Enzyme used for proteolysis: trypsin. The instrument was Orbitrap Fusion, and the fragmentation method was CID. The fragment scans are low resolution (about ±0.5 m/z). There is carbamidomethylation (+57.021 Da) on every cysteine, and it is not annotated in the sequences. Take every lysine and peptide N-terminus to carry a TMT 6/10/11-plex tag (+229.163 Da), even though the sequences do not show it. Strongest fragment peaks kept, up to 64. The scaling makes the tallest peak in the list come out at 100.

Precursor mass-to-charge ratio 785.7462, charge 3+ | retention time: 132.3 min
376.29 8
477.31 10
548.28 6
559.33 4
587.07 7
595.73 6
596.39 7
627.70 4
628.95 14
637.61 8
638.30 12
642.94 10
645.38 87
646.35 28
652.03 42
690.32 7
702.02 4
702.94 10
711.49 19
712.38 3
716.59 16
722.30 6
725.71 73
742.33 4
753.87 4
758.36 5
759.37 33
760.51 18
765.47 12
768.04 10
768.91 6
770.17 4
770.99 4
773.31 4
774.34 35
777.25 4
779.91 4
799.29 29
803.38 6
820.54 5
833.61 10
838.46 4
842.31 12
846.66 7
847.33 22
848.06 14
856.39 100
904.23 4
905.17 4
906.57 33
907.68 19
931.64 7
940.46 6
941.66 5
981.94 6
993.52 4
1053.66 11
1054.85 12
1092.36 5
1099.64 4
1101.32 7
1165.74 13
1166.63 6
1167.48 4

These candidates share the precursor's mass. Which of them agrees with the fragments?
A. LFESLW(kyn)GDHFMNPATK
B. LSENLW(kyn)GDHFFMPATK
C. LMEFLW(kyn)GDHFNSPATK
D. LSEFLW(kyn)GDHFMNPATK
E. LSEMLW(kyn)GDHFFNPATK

Select E (LSEMLW(kyn)GDHFFNPATK). Matched ions (b and y): 9 for A, 11 for B, 12 for C, 10 for D and 20 for E.

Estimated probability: 0.90
Fragment matches: y1 = 376.29, y2 = 477.31, y3 = 548.28, b3 = 559.33, b9-H2O^2 or y14^3 = 642.94, y4 = 645.38, y4 iso1 = 646.35, b9^2 = 652.03, b4 = 690.32, b10-H2O^2 = 716.59, b10^2 = 725.71, y5 = 759.37, y5 iso1 = 760.51, y11-H2O^2 = 768.04, b11^2 = 799.29, b5 = 803.38, y12^2 = 833.61, b12^2 = 856.39, y6 = 906.57, y6 iso1 = 907.68, b6 = 993.52, y7 = 1053.66